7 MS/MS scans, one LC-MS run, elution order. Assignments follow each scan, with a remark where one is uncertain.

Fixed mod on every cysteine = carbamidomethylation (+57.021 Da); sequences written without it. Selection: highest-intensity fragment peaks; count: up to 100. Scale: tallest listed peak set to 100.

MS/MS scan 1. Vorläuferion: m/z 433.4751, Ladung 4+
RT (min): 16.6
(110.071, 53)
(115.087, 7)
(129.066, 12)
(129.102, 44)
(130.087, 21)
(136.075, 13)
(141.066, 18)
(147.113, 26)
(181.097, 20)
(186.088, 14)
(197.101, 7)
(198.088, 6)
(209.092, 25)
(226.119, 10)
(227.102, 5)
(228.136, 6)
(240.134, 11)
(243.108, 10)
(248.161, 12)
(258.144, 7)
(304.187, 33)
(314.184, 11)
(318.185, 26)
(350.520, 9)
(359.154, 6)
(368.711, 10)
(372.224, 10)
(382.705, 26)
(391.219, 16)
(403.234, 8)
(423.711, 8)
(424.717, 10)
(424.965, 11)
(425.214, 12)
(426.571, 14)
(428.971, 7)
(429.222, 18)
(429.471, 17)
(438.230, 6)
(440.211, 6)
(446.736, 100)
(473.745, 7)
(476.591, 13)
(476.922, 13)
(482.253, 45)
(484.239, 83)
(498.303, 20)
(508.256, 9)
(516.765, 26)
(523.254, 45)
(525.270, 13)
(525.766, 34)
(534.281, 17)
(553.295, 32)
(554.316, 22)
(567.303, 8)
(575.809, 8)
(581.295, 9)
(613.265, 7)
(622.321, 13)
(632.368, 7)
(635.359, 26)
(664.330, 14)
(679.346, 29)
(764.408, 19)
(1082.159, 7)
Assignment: LRVEHEQASQPTPE[Dehydrated]K - likely; LRVEHEQASQPT[Dehydrated]PEK - unlikely
Source protein: Dystrobrevin alpha (Dtna, Q9D2N4); Position in protein: 490-504
Ions assigned (top candidate):
b7^2	446.74
y9^2	484.24
Imm-H	110.07
b8^2	482.25
y1-18	129.10
b9^2	525.77
y5	553.30
b6^2	382.71
b9-18^2	516.77
y1	147.11
b5^2	318.19
b5	635.36
PE[Dehydrated] internal	209.09
y1-17	130.09
b4	498.30
PE[Dehydrated]-28 internal	181.10
b6	764.41
p-17^4	429.22
p-17^4 13C	429.47
y6-17	664.33
y2-18	240.13
QP internal	226.12
b8-17^2	473.75
y2	258.14
p-18^4	428.97
y4-18	438.23

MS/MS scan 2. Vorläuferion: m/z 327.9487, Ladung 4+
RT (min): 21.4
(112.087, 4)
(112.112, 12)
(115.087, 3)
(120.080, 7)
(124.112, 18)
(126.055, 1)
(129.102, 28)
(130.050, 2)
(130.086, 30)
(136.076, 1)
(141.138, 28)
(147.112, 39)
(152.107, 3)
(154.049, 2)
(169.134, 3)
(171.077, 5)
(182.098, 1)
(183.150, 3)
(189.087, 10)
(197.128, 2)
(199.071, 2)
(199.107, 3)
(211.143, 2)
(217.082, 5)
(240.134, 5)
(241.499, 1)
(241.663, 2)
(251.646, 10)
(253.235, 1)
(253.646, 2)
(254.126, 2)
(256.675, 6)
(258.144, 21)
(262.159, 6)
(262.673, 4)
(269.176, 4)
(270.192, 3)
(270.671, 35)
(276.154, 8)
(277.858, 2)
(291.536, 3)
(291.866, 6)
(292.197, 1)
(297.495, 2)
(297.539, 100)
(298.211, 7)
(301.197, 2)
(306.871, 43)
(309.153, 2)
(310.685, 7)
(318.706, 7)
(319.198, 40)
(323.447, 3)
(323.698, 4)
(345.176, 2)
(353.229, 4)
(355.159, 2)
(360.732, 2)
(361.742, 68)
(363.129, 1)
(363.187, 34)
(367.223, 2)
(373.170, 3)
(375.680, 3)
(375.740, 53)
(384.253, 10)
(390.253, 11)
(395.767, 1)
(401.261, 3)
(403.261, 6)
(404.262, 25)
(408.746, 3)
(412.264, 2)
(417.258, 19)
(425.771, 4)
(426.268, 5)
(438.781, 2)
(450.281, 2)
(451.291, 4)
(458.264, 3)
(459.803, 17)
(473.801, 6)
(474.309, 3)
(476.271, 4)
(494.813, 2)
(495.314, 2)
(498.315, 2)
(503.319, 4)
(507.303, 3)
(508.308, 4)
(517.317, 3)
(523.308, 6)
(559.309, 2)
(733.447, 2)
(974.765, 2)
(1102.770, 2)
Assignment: RLNRPLT[Dehydrated]LSEK - probable
Formula: C57H101N19O16; Bond coverage: 8 of 10
Ions assigned:
b6^2	375.74
b5^2	319.20
y1	147.11
b4^2	270.67
y3	363.19
y1-17	130.09
y1-18	129.10
y2-18	258.14
b7^2	417.26
y2	276.15
b5-17^2	310.69
b8^2	473.80
b4-17^2	262.16
b4-17	523.31
b9-18^2	508.31
y4	476.27
Imm-R-17	112.09
b7-17^2	408.75
y4-18	458.26
b2	270.19
b9^2	517.32
p-18^4	323.45
y3-18	345.18
b6-17^2	367.22
b6-17	733.45
RPLT[Dehydrated] internal	450.28
y5	559.31
y3^2	182.10

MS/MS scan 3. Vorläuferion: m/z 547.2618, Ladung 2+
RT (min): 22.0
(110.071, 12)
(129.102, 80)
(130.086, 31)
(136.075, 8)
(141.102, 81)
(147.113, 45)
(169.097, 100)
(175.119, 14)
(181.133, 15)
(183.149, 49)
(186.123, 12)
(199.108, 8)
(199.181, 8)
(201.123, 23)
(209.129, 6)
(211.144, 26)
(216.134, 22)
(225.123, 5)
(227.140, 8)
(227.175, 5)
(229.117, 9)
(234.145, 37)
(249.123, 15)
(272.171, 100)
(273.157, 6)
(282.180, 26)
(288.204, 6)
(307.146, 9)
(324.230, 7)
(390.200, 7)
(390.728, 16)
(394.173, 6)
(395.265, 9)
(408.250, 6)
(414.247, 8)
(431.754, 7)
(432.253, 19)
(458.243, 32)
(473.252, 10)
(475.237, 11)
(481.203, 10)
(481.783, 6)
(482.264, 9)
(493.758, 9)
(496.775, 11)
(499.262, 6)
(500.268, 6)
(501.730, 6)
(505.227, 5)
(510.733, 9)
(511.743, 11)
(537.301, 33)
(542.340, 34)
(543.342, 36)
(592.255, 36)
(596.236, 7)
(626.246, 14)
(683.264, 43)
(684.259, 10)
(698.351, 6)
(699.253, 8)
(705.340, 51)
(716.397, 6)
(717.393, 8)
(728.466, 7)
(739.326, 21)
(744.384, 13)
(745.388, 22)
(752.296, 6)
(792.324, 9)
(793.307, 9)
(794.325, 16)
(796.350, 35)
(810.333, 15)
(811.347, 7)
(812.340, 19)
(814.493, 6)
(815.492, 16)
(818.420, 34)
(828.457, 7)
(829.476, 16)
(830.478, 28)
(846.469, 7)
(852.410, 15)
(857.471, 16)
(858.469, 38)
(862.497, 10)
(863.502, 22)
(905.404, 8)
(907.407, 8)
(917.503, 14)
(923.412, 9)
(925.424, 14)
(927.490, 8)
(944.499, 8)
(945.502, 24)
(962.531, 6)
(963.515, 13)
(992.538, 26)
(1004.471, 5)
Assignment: no peptide assigned

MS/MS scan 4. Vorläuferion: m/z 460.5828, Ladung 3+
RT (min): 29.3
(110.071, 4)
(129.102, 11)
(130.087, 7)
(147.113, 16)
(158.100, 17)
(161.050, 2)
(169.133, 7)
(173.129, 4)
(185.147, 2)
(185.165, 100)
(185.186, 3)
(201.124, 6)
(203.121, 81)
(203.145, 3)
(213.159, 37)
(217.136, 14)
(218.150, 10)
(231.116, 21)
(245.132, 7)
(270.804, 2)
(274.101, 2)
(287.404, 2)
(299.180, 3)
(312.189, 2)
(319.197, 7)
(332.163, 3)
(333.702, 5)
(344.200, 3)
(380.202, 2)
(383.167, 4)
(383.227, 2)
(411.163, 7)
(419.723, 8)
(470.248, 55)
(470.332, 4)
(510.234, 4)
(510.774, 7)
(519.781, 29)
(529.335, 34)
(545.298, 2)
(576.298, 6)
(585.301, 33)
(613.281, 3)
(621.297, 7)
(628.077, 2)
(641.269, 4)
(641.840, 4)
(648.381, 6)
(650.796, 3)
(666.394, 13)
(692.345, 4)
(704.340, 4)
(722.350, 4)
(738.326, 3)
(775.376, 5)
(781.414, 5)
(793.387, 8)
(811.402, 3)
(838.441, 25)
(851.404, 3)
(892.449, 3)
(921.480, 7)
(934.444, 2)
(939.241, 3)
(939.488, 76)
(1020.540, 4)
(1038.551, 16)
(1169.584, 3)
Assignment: no peptide assigned

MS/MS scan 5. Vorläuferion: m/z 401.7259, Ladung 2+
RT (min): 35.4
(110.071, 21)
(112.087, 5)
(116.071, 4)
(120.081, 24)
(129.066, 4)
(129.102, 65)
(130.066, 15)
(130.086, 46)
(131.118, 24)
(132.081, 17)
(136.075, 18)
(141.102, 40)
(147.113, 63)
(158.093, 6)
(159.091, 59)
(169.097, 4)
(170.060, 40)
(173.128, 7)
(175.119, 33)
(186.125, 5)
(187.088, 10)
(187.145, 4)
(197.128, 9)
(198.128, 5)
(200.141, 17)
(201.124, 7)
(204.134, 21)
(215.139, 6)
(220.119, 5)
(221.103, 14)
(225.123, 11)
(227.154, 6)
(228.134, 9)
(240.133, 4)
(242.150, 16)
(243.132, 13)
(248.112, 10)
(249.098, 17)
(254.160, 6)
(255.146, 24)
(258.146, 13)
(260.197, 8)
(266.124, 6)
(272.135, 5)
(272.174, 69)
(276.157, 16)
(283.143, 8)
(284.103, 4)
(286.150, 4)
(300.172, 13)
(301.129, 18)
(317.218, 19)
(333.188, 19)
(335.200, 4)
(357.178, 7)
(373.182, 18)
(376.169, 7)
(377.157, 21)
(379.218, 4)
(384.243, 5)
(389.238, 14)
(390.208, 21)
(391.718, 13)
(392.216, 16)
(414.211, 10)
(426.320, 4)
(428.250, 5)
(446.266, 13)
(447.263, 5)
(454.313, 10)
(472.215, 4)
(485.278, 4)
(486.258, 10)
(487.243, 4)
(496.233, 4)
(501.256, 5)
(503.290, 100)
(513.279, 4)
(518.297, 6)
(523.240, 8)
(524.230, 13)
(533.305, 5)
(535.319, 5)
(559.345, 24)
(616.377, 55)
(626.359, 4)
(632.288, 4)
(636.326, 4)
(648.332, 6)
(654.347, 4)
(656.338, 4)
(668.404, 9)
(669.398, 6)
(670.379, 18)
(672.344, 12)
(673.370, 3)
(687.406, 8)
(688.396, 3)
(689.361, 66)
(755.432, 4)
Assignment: WLGGELK - confident
Formula: C38H59N9O10; Bond coverage: 6 of 6; Cleavage: one end was not made by the enzyme
Ions assigned:
y5	503.29
a2	272.17
y1-18	129.10
y1	147.11
Imm-W	159.09
y6	616.38
y1-17	130.09
y3	389.24
b2	300.17
y4	446.27
b4	414.21
y5-17	486.26
LGG internal	228.13
y2	260.20
LGGE internal	357.18
y4-18	428.25
b6	656.34
y5-18	485.28

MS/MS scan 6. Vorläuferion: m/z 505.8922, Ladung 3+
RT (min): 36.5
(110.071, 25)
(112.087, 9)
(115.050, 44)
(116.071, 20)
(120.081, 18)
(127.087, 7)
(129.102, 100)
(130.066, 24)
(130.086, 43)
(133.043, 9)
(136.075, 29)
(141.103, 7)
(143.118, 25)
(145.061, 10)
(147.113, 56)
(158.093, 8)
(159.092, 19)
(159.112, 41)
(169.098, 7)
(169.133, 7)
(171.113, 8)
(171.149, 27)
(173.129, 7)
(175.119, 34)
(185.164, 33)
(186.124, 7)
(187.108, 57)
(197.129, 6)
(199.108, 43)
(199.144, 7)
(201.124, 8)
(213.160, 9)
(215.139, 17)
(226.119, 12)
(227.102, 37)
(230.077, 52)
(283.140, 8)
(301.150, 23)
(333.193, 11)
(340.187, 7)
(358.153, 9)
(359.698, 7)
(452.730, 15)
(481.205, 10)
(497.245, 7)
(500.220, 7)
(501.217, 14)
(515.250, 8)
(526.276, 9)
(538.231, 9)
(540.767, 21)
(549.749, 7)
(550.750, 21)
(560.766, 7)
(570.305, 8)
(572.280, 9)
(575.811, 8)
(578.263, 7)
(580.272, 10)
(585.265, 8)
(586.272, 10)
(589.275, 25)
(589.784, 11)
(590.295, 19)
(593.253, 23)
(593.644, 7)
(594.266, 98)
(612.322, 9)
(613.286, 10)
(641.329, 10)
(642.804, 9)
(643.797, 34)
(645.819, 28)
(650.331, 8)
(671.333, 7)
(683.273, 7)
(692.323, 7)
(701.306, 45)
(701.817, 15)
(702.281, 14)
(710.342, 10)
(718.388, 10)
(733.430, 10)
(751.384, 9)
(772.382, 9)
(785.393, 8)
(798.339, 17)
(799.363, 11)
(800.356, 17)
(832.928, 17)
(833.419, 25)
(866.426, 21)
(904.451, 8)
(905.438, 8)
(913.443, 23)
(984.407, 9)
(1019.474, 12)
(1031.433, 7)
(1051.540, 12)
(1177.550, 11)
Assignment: GGDVSVCEW[Dioxidation]YRR - likely
Ions assigned:
y8^2	594.27
b3	230.08
b2	115.05
y1	175.12
y9^2	643.80
Imm-Y	136.08
y7^2	550.75
Imm-W	159.09
y6^2	501.22
y6-17	984.41
Imm-R-17	112.09
Imm-C(cam)	133.04
y1-17	158.09
y8-18^2	585.27
b6	515.25
p-17^3	500.22

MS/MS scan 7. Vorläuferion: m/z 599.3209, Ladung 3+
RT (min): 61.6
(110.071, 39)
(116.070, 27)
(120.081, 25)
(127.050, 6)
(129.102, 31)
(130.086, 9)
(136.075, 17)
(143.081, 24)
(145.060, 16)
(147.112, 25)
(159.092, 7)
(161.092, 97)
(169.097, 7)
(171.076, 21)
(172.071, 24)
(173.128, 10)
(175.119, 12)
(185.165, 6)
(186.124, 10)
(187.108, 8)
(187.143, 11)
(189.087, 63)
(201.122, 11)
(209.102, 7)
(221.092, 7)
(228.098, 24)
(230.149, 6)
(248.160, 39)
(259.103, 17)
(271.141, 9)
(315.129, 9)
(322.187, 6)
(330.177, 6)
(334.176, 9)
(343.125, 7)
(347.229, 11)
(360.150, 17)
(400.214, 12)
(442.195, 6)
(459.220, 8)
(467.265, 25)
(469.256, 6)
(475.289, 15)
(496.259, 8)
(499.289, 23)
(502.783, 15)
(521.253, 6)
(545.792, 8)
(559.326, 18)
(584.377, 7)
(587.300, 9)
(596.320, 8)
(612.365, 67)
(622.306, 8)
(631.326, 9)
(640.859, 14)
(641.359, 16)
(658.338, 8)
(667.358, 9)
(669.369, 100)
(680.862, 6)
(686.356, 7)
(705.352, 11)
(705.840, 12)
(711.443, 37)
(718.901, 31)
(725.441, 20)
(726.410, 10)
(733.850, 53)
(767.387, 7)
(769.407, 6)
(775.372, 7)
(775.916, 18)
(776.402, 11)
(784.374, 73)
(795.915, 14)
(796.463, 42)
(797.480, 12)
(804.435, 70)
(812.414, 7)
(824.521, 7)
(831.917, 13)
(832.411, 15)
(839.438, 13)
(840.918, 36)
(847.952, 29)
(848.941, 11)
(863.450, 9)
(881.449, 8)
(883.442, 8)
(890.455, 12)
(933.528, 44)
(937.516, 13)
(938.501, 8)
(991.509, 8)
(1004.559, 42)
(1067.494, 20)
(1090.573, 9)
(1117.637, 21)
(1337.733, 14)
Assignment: TSGNVGYLAHAIHQVTK - confident
Formula: C79H126N24O24; Bond coverage: 14 of 16; Source protein: Aspartate aminotransferase, mitochondrial (Got2, P05202); Position in protein: 414-430; Cleavage: one end was not made by the enzyme
Ions assigned:
y12^2	669.37
a2	161.09
y15^2	804.44
b2	189.09
y8	933.53
y7	796.46
y9	1004.56
Imm-H	110.07
y2	248.16
y1-18	129.10
y13^2	718.90
y16^2	847.95
y2-17^2	116.07
y1	147.11
y8^2	467.27
b3-18	228.10
GN internal	172.07
b2-18	171.08
y10	1117.64
y14^2	775.92
y10^2	559.33
Imm-Y	136.08
b4	360.15
SGN internal	259.10
y11^2 13C	641.36
SG internal	145.06
y4	475.29
y9^2	502.78
y11^2	640.86
y15-17^2	795.92
y12	1337.73
y16-17^2	839.44
y3	347.23
VT internal	201.12
VT-28 internal	173.13
GYL internal	334.18
y1-17	130.09
GNV internal	271.14
b5	459.22
b4-17	343.13
GY internal	221.09
AH internal	209.10
SG-18 internal	127.05
LAH internal	322.19
y2-18	230.15
b5-17	442.20

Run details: The study's record names Homo sapiens and Mus musculus. Sample details: strain: C57BL/6; material: cerebellum; genotype: wild type; extract: whole tissue lysate (8 M urea); method: Orbitrap Exploris 480. The enzyme used for digestion was trypsin. Fragmentation | HCD.